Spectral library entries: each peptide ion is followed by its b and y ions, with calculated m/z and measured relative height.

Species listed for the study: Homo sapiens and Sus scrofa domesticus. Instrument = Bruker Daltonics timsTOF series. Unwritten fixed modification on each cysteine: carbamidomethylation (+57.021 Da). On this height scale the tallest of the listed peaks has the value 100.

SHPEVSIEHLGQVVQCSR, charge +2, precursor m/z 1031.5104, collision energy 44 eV
[1183.600, 53] [y(10)]
[1129.564, 51] [b(10)]
[1046.541, 35] [y(9)]
[933.457, 56] [y(8)]
[876.436, 13] [y(7)]
[637.294, 100] [b(6)]
[550.262, 88] [b(5)]
[550.240, 32] [y(4)]
[451.194, 84] [b(4)]

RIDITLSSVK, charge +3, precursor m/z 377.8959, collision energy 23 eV
[747.461, 2] [y(7)]
[712.435, 9] [b(6)]
[634.377, 13] [y(6)]
[599.351, 17] [b(5)]
[533.329, 40] [y(5)]
[498.303, 12] [b(4)]
[420.245, 47] [y(4)]
[385.219, 100] [b(3)]
[333.213, 18] [y(3)]
[270.192, 7] [b(2)]
[246.181, 19] [y(2)]

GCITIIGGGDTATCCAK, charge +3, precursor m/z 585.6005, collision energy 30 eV
[1210.519, 12] [y(12)]
[983.392, 24] [y(9)]
[710.296, 66] [y(6)]
[658.359, 77] [b(6)]
[639.259, 100] [y(5)]
[605.763, 68] [y(12) 2+]
[545.275, 32] [b(5)]
[538.211, 48] [y(4)]
[492.200, 75] [y(9) 2+]
[432.191, 96] [b(4)]
[331.143, 79] [b(3)]

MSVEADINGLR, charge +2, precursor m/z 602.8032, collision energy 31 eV
[1073.559, 23] [y(10)]
[986.527, 27] [y(9)]
[887.458, 58] [y(8)]
[758.416, 67] [y(7)]
[687.378, 43] [y(6)]
[572.352, 49] [y(5)]
[459.267, 100] [y(4)]
[447.191, 63] [b(4)]
[318.148, 34] [b(3)]
[288.203, 34] [y(2)]
[219.080, 57] [b(2)]